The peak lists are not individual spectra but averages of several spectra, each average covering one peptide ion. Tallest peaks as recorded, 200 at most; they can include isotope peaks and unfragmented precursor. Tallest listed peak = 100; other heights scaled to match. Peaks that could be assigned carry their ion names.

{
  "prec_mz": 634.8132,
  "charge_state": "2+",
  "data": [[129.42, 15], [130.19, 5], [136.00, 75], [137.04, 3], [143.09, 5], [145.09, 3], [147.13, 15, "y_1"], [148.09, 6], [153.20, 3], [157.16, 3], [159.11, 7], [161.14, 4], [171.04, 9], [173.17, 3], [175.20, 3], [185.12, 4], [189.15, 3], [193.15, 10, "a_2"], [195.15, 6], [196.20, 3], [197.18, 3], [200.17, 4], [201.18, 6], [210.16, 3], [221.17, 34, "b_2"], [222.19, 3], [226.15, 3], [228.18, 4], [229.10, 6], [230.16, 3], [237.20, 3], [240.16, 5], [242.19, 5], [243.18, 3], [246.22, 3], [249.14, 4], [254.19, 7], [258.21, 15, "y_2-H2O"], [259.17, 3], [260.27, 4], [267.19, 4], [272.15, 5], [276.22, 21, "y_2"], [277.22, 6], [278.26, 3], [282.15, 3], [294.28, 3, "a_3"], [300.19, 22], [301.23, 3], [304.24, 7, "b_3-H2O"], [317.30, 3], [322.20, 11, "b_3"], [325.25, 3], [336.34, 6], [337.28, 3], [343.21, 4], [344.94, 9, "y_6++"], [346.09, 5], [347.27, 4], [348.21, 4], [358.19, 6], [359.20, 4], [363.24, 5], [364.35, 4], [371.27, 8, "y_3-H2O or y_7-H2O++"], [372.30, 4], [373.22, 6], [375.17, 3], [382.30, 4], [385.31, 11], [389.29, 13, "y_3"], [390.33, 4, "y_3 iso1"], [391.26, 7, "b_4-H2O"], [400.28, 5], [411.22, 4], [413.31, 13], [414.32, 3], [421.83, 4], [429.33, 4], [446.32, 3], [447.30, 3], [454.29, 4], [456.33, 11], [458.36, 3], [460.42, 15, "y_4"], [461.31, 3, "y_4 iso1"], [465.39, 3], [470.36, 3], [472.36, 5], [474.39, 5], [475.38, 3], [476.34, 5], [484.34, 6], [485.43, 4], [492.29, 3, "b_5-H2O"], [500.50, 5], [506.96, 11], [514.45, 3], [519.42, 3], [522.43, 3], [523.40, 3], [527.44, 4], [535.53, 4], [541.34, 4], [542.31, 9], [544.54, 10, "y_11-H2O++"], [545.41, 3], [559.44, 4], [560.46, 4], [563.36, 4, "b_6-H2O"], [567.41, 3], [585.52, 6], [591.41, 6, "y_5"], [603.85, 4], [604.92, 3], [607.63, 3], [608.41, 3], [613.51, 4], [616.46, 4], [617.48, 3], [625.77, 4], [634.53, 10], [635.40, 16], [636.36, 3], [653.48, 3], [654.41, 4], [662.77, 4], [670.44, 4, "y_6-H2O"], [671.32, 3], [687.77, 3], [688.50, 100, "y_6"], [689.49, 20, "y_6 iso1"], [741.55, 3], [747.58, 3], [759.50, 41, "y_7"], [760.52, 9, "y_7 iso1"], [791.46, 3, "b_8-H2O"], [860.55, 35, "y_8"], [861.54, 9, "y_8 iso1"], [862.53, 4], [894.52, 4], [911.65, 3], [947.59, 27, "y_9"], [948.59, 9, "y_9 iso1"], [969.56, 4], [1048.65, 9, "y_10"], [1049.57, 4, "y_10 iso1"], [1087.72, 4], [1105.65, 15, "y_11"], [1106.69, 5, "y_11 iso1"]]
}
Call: YGTSTAPMAIEK
Assignment confidence: 99%
Modified residues: none
Molecular formula: C55H89N13O19S
Calculated mass: 1267.6118 Da
Matched intensity: 44%
Backbone bonds with an ion: 11 of 11

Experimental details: Species of origin: Zea mays. Note that fragmentation was by HCD. Fragment masses are of low resolution, good to about 0.5 m/z.